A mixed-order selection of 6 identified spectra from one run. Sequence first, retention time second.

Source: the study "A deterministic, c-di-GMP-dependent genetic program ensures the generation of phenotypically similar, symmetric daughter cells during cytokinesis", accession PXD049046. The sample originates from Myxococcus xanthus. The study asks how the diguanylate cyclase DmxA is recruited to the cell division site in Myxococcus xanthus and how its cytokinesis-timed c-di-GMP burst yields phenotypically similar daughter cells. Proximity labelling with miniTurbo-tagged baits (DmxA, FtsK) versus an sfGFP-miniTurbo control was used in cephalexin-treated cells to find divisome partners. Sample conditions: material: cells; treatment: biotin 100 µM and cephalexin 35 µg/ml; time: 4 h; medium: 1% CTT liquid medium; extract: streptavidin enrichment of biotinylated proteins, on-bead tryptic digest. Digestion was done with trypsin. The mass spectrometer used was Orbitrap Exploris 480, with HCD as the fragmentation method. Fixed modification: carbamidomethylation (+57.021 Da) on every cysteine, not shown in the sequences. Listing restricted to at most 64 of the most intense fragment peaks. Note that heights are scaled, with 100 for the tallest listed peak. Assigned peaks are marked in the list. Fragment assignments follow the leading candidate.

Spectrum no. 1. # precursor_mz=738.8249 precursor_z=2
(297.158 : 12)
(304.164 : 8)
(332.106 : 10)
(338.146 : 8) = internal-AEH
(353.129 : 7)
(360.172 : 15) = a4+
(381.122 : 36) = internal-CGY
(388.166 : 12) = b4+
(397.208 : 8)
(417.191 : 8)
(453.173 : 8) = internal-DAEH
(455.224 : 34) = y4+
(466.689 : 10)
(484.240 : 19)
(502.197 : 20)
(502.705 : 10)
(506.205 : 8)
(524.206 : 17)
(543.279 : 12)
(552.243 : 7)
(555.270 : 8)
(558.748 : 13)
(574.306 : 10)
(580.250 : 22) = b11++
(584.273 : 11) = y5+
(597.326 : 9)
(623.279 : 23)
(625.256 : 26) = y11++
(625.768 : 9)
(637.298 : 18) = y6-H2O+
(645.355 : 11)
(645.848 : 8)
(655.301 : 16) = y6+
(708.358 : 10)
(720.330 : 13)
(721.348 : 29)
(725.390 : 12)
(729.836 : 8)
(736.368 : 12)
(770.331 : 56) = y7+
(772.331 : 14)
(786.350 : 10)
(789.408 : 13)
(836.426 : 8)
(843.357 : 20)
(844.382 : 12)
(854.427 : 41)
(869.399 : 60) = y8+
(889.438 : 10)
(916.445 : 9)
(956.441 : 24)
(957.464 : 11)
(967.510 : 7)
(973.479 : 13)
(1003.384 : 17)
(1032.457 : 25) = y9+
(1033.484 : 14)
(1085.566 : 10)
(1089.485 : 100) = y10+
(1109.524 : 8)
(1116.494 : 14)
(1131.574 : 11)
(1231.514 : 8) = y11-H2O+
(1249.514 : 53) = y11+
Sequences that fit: {"GGICGYVDAEHALD": "99%"}
Recorded at 22.1 min

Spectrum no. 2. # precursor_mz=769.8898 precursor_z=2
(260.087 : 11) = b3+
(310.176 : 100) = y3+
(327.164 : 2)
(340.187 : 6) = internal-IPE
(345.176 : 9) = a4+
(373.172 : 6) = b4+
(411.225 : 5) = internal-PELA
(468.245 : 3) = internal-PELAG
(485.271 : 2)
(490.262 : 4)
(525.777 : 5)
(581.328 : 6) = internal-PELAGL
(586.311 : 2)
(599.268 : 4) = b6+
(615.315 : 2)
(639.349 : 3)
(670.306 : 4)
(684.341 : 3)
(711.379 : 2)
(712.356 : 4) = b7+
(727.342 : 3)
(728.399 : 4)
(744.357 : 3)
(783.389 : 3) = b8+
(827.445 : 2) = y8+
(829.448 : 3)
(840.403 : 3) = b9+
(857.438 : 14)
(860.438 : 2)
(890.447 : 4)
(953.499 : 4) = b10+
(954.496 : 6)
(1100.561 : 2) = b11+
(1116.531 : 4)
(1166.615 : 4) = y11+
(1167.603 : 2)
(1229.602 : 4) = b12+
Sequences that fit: {"GSDIPELAGLFEPPP": "99%"}
Recorded at 38.5 min

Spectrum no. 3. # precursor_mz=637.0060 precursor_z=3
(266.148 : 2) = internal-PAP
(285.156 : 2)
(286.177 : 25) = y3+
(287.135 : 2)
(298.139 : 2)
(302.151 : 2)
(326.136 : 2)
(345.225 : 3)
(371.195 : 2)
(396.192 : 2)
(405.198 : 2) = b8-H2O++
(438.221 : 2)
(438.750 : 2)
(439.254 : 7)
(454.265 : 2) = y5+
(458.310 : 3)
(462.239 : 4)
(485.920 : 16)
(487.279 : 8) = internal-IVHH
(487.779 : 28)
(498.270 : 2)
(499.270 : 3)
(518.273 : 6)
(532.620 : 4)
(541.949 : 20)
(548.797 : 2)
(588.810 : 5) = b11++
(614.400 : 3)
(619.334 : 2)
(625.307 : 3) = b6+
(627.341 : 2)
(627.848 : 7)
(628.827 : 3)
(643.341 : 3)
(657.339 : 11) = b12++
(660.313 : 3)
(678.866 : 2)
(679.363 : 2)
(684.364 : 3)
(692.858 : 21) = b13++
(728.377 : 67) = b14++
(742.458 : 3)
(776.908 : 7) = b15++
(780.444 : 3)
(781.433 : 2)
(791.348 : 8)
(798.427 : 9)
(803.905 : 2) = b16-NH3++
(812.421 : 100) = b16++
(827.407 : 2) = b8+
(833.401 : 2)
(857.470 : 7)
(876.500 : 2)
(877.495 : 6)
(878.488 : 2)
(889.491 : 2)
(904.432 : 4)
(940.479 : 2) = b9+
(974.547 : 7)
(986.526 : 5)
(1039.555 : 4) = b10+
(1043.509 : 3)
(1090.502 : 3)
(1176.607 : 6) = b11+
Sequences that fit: {"RGQGPETTIVHHAAPAPVA": "99%"}
Recorded at 16.9 min

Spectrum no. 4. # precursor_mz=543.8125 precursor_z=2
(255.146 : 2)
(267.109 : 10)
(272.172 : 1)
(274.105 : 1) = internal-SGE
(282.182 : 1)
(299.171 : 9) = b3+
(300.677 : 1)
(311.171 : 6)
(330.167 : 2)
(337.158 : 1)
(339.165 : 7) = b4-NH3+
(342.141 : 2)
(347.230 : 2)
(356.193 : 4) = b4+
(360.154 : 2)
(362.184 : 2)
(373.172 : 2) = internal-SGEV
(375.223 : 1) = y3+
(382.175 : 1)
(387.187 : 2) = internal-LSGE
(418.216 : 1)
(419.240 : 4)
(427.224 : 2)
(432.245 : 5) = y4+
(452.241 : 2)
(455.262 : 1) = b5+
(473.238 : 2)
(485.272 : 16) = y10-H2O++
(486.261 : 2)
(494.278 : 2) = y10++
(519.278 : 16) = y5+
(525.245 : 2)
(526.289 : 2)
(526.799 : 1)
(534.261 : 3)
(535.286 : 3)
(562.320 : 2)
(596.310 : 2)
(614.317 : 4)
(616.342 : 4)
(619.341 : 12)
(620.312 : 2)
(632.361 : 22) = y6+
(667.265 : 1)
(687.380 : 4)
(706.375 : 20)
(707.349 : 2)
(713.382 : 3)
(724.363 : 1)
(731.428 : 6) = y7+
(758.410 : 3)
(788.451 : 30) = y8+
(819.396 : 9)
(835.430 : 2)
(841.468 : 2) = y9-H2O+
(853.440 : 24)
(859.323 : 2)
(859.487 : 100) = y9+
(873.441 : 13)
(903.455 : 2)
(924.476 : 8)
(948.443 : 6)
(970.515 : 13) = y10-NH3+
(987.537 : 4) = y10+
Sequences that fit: {"VQAGVLSGEVK": "99%"}
Recorded at 15.4 min

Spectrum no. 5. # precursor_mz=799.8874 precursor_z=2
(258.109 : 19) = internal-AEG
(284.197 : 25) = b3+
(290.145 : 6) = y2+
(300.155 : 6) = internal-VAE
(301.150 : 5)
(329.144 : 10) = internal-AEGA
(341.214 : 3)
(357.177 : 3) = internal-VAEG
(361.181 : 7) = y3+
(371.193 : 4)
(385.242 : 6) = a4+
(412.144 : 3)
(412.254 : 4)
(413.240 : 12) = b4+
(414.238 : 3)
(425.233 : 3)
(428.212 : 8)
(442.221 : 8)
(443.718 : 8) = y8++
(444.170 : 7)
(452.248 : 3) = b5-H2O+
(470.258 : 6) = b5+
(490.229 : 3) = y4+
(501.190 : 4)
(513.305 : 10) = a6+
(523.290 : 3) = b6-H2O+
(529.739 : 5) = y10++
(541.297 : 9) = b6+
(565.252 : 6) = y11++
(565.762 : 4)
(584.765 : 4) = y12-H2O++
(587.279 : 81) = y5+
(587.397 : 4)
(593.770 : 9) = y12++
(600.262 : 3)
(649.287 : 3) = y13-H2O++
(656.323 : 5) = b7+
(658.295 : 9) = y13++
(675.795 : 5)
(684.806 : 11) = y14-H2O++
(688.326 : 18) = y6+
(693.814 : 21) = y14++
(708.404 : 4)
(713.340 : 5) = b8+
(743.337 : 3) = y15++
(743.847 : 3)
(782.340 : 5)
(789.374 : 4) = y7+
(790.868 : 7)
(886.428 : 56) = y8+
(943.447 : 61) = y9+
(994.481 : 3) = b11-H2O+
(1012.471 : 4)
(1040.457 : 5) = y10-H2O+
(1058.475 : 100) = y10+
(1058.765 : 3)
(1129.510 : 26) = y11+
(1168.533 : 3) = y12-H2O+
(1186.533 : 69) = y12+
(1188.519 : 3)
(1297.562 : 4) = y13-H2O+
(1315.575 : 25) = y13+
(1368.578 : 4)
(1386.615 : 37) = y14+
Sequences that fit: {"LVAEGAN[Deamidated]GPTTPEADR": "99%"}
Recorded at 12.4 min

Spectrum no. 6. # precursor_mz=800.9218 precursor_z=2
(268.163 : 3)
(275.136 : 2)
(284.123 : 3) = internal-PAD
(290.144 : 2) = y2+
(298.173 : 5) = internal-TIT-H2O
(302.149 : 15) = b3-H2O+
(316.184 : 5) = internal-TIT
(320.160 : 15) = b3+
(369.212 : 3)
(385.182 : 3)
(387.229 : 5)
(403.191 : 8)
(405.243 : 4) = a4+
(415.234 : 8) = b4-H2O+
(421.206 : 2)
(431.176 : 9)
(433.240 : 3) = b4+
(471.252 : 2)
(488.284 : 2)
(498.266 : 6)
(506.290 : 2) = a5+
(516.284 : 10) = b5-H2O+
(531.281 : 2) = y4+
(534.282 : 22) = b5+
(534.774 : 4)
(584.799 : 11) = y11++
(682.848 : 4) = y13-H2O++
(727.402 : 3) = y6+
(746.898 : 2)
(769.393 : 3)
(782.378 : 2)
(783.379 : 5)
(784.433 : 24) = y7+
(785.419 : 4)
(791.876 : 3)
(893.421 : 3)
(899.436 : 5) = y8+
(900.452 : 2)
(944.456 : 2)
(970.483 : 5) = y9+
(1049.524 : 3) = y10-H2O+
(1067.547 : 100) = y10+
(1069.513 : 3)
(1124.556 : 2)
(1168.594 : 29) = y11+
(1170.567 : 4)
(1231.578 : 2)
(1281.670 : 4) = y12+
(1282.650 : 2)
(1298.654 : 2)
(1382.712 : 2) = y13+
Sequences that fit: {"FATITPADGPVQIDR": "99%"}
Recorded at 23.3 min